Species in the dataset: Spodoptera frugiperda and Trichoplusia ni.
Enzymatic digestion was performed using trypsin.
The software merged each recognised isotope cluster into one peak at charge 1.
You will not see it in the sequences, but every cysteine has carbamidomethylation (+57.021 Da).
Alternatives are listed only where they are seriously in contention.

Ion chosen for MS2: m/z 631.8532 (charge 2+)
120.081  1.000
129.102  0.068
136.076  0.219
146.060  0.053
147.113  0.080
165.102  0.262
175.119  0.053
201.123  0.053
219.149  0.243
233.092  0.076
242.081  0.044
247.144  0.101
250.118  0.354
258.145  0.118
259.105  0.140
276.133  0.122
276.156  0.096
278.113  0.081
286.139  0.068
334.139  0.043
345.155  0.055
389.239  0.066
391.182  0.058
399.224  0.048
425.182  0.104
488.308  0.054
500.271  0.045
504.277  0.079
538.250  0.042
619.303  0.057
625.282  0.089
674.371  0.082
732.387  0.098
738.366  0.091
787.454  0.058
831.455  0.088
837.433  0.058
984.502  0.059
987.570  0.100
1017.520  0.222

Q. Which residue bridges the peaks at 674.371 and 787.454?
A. Gap: 113.083 | Match: leucine or isoleucine (L/I) | Residue mass: 113.084

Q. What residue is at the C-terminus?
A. The residue is lysine (K).

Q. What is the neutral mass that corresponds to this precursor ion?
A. 1261.692 Da = 2 × (m/z − 1.00728).

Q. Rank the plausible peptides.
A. FQSLIADVIEK
Certainty: confident, 99%
Runners-up: none

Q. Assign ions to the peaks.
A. imm F (120.081); y1-H2O (129.102); y1 (147.113); internal SL (201.123); y2-H2O (258.145); b2-NH3 (259.105); b2 (276.133); y2 (276.156); internal ADV (286.139); b3-H2O (345.155); y3 (389.239); internal IADV (399.224); y4 (488.308); y6 (674.371); y7 (787.454)

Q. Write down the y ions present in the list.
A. y1, y2, y3, y4, y6 and y7.

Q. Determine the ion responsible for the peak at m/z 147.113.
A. m/z 147.113 is identified as y1, representing the last residue (K), charge 1+.

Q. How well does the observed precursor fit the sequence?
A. The calculated m/z comes out at 631.8532, for an error of 0.0 ppm.